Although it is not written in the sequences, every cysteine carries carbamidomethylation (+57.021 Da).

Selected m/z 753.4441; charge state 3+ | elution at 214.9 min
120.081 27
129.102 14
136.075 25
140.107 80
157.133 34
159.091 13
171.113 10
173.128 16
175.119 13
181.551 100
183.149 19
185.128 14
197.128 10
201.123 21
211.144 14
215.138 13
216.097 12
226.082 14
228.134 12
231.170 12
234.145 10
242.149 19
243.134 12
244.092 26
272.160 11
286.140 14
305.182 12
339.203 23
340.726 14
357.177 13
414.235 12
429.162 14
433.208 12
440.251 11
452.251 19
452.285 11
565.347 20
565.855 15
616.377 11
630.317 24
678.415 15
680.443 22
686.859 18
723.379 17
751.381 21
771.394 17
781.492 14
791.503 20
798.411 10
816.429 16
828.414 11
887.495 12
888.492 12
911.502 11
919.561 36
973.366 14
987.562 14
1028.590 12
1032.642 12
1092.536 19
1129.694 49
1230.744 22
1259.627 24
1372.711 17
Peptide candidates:
* AISAK[Propionyl]GMTLVTPLQLLLFASK (90%)
Modifications: propionylation on K5 | Error: -0.7 ppm | Explained intensity: 34% | Bond coverage: 12 of 20 | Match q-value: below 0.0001 | From protein: ATP-dependent RNA helicase A (DHX9, Q08211) | Neutral mass: 2257.310 Da | Stretches of unproven order: A1-I2, A4-T8, L9-V10, S20-K21
Peak assignments:
120.081 27 imm(F)
129.102 14 y1-H2O
136.075 25 unassigned
140.107 80 unassigned
157.133 34 a2
159.091 13 unassigned
171.113 10 unassigned
173.128 16 unassigned
175.119 13 unassigned
181.551 100 unassigned
183.149 19 unassigned
185.128 14 b2
197.128 10 unassigned
201.123 21 unassigned
211.144 14 unassigned
215.138 13 unassigned
216.097 12 unassigned
226.082 14 unassigned
228.134 12 unassigned
231.170 12 unassigned
234.145 10 y2
242.149 19 unassigned
243.134 12 unassigned
244.092 26 unassigned
272.160 11 b3
286.140 14 unassigned
305.182 12 y3
339.203 23 int. PLQ
340.726 14 unassigned
357.177 13 unassigned
414.235 12 unassigned
429.162 14 unassigned
433.208 12 unassigned
440.251 11 int. TPLQ
452.251 19 y4
452.285 11 int. PLQL
565.347 20 y10^2
565.855 15 unassigned
616.377 11 unassigned
630.317 24 unassigned
678.415 15 y6
680.443 22 unassigned
686.859 18 unassigned
723.379 17 unassigned
751.381 21 unassigned
771.394 17 unassigned
781.492 14 unassigned
791.503 20 y7
798.411 10 b8-H2O
816.429 16 b8
828.414 11 unassigned
887.495 12 unassigned
888.492 12 unassigned
911.502 11 b9-H2O
919.561 36 y8
973.366 14 unassigned
987.562 14 unassigned
1028.590 12 b10
1032.642 12 y9
1092.536 19 unassigned
1129.694 49 y10
1230.744 22 y11
1259.627 24 unassigned
1372.711 17 unassigned

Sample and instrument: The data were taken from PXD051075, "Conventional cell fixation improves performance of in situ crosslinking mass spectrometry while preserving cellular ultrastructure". Species listed for the study: Escherichia coli and Homo sapiens. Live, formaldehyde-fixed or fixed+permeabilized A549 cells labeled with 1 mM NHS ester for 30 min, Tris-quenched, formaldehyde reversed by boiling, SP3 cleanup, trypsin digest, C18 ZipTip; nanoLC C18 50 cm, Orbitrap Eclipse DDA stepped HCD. Conditions of this sample: strain: A549; material: cells; treatment: 4% formaldehyde fixation; dose: 1 mM labeling reagent; time: 30 min labeling; medium: Ham's F-12K with 10% FBS. enzyme=trypsin. Which instrument and fragmentation? Orbitrap Eclipse and HCD.